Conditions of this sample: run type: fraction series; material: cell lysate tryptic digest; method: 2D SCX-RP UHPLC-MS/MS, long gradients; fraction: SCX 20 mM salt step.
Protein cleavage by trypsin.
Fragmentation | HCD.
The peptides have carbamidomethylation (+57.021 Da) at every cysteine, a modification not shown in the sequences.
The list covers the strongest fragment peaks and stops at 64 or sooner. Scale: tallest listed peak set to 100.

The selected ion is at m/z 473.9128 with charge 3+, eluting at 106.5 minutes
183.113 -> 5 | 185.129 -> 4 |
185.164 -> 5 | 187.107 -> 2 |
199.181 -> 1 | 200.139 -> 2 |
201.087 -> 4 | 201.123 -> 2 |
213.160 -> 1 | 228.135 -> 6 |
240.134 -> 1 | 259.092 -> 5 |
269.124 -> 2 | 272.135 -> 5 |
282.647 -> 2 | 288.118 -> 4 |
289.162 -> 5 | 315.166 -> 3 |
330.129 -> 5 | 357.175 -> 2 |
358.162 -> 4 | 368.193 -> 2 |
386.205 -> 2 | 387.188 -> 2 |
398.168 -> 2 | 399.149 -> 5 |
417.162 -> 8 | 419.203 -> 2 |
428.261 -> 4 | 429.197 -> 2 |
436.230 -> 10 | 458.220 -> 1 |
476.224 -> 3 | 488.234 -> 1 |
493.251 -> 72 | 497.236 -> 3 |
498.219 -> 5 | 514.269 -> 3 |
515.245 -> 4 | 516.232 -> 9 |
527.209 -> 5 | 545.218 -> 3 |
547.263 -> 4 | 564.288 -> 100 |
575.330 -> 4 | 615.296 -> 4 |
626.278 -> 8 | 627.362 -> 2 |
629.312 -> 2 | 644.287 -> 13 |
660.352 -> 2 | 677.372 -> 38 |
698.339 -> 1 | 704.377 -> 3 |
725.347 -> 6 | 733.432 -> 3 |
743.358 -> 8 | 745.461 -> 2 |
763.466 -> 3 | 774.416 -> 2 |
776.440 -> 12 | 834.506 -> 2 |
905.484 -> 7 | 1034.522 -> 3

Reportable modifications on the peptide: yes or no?
Yes. What should be reported: deamidation on Q7.

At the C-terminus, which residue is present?
Arginine (R).

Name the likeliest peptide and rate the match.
{"GAVSAEQ[Deamidated]VIAGFNR": 0.99}

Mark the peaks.
289.162 y2 | 436.230 y3 | 493.251 y4 | 564.288 y5 | 282.647 y5++ | 677.372 y6 | 776.440 y7 | 905.484 y8 | 1034.522 y9 | 228.135 b3 | 315.166 b4 | 386.205 b5 | 515.245 b6 | 644.287 b7 | 743.358 b8 | 272.135 y2-NH3 | 419.203 y3-NH3 | 476.224 y4-NH3 | 547.263 y5-NH3 | 660.352 y6-NH3 | 368.193 b5-H2O | 497.236 b6-H2O | 626.278 b7-H2O | 725.347 b8-H2O | 200.139 a3 | 185.129 internal IA | 185.164 internal VI-CO | 187.107 internal VS | 201.087 internal AE | 213.160 internal VI | 259.092 internal EQ[Deamidated] | 288.118 internal SAE | 330.129 internal AEQ[Deamidated] | 358.162 internal EQ[Deamidated]V | 387.188 internal VSAE | 417.162 internal SAEQ[Deamidated] | 429.197 internal AEQ[Deamidated]V

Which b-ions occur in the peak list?
b3, b4, b5, b6, b7 and b8.